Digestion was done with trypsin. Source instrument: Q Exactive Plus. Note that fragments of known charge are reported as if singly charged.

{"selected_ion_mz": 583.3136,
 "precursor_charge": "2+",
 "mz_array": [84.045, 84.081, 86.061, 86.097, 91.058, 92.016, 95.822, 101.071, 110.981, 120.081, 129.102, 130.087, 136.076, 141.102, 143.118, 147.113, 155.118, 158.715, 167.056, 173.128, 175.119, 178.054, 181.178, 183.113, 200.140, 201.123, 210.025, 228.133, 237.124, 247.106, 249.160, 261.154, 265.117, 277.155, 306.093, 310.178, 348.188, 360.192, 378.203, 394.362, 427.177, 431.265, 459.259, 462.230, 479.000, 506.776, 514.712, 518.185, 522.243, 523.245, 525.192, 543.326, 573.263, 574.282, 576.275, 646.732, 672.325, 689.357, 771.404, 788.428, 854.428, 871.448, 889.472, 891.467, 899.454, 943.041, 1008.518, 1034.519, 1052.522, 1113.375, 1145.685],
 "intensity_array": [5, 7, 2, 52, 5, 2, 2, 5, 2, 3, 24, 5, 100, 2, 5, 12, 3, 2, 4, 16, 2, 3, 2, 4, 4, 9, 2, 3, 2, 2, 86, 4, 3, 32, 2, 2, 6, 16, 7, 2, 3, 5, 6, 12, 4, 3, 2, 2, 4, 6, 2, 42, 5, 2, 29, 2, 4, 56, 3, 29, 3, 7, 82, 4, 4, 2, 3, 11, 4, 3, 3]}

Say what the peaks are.
ion	m/z
imm(K-17)	84.081
imm(L/I)	86.097
y1-18	129.102
y1-17	130.087
imm(Y)	136.076
y1	147.113
int(TV-28)	173.128
int(TV-18)	183.113
int(IN-28)	200.140
int(TV)	201.123
int(IN)	228.133
int(YT-28)	237.124
int(YT-18)	247.106
a2	249.160
y2	261.154
int(YT)	265.117
b2	277.155
y3	348.188
b3-18	360.192
b3	378.203
b4-18	459.259
y4	462.230
y5	576.275
y6-17	672.325
y6	689.357
y7-17	771.404
y7	788.428
y8	889.472
y9-18	1034.519

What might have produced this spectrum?
1. LYTVINNSNK (confidence 0.99)

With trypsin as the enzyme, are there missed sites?
None were missed.

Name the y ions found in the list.
y1, y2, y3, y4, y5, y6, y7 and y8.

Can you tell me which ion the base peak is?
You are looking at imm(Y) at m/z 136.076, which corresponds to the immonium ion of tyrosine.

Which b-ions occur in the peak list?
b2 and b3.